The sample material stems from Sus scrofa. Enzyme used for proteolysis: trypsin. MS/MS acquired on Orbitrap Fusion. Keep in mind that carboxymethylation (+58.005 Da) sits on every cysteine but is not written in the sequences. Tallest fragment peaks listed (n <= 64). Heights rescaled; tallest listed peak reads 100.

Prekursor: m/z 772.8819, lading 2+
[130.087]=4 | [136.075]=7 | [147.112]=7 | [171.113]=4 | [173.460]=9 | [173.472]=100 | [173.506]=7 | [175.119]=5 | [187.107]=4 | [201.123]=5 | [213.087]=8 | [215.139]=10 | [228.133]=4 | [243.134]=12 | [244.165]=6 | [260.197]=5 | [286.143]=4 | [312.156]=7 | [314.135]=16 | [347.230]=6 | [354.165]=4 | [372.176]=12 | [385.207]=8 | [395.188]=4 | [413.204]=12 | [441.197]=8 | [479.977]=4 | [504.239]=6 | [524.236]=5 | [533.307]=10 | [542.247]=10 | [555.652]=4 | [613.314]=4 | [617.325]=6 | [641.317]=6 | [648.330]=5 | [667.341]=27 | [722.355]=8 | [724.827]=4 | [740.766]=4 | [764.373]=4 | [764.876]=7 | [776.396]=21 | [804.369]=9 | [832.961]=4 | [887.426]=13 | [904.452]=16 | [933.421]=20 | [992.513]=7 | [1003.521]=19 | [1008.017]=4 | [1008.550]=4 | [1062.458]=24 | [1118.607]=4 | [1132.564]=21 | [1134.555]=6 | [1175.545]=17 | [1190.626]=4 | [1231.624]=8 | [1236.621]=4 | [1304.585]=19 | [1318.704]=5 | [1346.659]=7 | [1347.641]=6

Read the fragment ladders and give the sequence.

The precursor at m/z 772.8819, charge 2+, has a neutral mass of 1543.749 Da.

Series: y; read from: C-terminus; start: water plus a proton (19.018):
y1 147.112: +128.094 = K
y2 260.197: +113.085 = L/I
y3 347.230: +87.033 = S
y4 533.307: +186.077 = W
y5 648.330: +115.023 = D
y ion 776.396: +128.066 = maybe Q, or A + G; order not shown
y ion 904.452: +128.056 = Q
y ion 1003.521: +99.069 = V
y ion 1132.564: +129.043 = E
y ion 1231.624: +99.060 = V
y ion 1346.659: +115.035 = D
From the final y ion to the whole peptide (MH+): 198.10 = maybe P + T; order not shown

b series, read from the N-terminus, starting from a proton (1.007):
b ion 314.135: +313.128 = a gap (residues unknown)
b ion 413.204: +99.069 = V
b ion 542.247: +129.043 = E
b ion 641.317: +99.070 = V

From these steps alone: (198.10 Da)DVEVQ(128.066 Da)DWSLK. Each L may be isoleucine.

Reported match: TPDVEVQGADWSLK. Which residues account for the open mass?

TP accounts for the 198.10 gap (calc. 198.100).
GA accounts for the 128.066 gap (calc. 128.059).
The peptide's calculated mass is 1543.752 Da.

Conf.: 0.99
Interpreted peaks:
mz,ion
147.11,y1
260.20,y2
347.23,y3
533.31,y4
648.33,y5
776.40,y7
904.45,y8
1003.52,y9
1132.56,y10
1231.62,y11
1346.66,y12
722.36,y13 2+
314.14,b3
413.20,b4
542.25,b5
641.32,b6
130.09,y1-NH3
887.43,y8-NH3
395.19,b4-H2O
524.24,b5-H2O
171.11,a2
286.14,a3
385.21,a4
764.37,precursor-NH3 2+
312.16,int(PDV)
441.20,int(PDVE)
764.88,precursor-NH3 2+ isotope